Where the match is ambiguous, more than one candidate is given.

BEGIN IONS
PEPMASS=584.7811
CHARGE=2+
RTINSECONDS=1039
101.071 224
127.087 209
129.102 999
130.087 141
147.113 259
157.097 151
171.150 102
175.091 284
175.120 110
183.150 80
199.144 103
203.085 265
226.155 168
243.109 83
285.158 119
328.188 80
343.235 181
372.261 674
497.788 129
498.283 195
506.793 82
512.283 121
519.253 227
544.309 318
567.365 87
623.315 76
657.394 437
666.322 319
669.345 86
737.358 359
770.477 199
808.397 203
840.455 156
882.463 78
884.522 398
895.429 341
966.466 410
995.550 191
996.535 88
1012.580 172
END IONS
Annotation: 175.091 (a(2)), 175.120 (y(1)), 203.085 (b(2)), 519.253 (y(5)), 666.322 (y(6)), 737.358 (y(7)), 808.397 (y(8)), 895.429 (y(9)), 966.466 (y(10))
Proposed peptides: {"AMASAAFGSAER": 0.90}
PTMs: none
Molecular formula: C48H77N15O17S
Precursor error: +11.4 ppm
Bonds covered: 7 of 11
Protein's organism: Methanococcus maripaludis
Precursor neutral mass: 1167.548 Da

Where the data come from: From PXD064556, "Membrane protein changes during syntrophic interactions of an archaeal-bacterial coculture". Species listed for the study: Nitratidesulfovibrio vulgaris str. Hildenborough and Methanococcus maripaludis S2. Sample conditions: treatment: monoculture; material: whole cells; medium: CCMA medium, anaerobic, 37 °C; time: stationary phase. Protease for the digest: trypsin. The spectra come from Orbitrap Exploris 480, and fragmentation was by HCD.